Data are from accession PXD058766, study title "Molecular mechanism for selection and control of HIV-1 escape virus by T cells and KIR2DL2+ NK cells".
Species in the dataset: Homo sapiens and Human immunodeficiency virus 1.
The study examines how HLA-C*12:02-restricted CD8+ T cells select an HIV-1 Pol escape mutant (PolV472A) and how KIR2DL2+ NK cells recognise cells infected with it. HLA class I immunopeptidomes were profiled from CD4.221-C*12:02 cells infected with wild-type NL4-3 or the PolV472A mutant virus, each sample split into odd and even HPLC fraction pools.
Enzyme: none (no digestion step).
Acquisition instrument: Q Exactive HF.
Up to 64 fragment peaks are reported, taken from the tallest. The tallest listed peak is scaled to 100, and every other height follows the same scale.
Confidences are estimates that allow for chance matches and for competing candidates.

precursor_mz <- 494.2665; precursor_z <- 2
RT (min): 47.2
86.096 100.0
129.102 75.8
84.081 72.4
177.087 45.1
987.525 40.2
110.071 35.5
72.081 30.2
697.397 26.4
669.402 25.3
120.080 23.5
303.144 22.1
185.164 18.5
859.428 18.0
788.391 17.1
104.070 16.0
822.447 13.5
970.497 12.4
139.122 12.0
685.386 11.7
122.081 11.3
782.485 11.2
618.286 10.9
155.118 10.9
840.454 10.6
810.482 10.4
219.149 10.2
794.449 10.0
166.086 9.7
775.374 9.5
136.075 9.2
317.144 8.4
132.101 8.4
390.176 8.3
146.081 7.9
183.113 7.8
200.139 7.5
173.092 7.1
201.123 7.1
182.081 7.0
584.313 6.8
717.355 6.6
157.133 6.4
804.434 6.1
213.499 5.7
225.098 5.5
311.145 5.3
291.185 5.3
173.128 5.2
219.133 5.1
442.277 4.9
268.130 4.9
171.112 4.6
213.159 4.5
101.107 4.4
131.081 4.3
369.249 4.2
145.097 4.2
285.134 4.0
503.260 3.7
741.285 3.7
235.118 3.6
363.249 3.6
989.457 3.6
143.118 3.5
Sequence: KAGLDNWAL
Estimated confidence: leaning, 75%
Neutral mass: 986.518 Da
Interpreted peaks: 84.08: imm(K-17) | 86.10: imm(L/I) | 101.11: a1 | 132.10: y1 | 183.11: b2-17 | 200.14: b2 | 503.26: y4 | 618.29: y5 | 788.39: y7 | 859.43: y8 | 987.53: precursor